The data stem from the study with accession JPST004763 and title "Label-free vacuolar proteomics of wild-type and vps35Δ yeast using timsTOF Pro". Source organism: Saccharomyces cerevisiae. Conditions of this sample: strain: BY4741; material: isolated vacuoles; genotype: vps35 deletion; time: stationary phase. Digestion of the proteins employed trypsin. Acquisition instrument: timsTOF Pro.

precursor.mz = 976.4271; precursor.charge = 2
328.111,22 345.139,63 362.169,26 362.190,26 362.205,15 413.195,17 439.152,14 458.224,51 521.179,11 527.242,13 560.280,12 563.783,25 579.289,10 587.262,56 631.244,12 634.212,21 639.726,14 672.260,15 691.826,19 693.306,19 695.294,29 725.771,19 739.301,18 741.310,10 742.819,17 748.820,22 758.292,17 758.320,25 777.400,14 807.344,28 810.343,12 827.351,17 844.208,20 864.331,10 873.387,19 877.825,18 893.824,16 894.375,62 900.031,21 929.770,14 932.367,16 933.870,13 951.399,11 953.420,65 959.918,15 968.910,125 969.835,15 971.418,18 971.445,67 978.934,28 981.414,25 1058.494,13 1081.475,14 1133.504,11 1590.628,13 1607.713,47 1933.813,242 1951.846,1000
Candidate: TNELEGNNVSSNDSESQK
Assignment confidence: firm, 99%
Modifications: none
Elemental formula: C75H122N24O37
Cleavages seen: 9 of 17
Protein: Chromatin-remodeling ATPase INO80 (INO80, P53115)
Species: Saccharomyces cerevisiae
Stretches of unproven order: T1-E3, G6-N7, N8-V9, D13-E15, S16-K18
Peak labels:
b3-NH3+: 328.111
b3+: 345.139
y3+: 362.205
b4+: 458.224
b5+: 587.262
y6+: 693.306
y14-NH3++: 739.301
b7-NH3+: 741.310
b7+: 758.320
y7+: 807.344
y8+: 894.375
b9-H2O+: 953.420
b9+: 971.445
y9+: 981.414
b10+: 1058.494
b15+: 1590.628
y15+: 1607.713
precursor+: 1951.846